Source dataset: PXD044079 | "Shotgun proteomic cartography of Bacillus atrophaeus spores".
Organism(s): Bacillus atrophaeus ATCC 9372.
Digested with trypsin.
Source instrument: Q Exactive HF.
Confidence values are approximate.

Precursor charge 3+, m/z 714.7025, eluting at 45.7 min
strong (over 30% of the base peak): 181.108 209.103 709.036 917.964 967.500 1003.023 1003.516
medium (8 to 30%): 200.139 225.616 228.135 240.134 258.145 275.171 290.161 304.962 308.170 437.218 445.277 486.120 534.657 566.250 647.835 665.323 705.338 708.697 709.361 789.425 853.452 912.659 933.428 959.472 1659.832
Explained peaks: 181.108 (a2) | 200.139 (internal-LN-CO) | 209.103 (b2) | 228.135 (internal-LN) | 258.145 (y2-NH3) | 275.171 (y2) | 290.161 (b3-H2O) | 308.170 (b3) | 437.218 (b4) | 445.277 (y4) | 566.250 (b5) | 665.323 (b6) | 708.697 (parent-H2O+++) | 709.036 (parent-NH3+++) | 853.452 (y14++) | 917.964 (y15++) | 967.500 (y16++) | 1003.023 (y17++) | 1003.516 (y17++ isotope)
Candidate: HAVEEVLNNDRYKEGIQK (probable)
Modified residues: none
Molecular formula: C92H148N28O31
Precursor error: -0.4 ppm
Explained intensity: 79%
Taxon: Bacillus atrophaeus
Order taken from the database: L7-E14, G15-I16, Q17-K18